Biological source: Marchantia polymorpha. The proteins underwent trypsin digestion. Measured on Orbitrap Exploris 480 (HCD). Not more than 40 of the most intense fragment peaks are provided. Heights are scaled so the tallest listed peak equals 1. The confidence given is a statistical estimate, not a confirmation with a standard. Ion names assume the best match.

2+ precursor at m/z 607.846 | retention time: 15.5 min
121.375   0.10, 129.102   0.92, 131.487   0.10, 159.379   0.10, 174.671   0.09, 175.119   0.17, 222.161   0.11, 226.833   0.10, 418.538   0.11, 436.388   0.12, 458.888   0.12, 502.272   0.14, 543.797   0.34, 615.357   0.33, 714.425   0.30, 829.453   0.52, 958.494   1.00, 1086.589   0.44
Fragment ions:
- 175.119: y1+ +R
- 502.272: y4+ +QAQ
- 615.357: y5+ +I
- 714.425: y6+ +V
- 829.453: y7+ +D
- 958.494: y8+ +E
- 1086.589: y9+ +K
- 543.797: y9++
Proposed peptide: KKEDVIQAQR (prob. 99%)
Modifications: none; Monoisotopic mass: 1213.6779 Da; Share of listed intensity explained: 63%; Backbone bonds with an ion: 7 of 9; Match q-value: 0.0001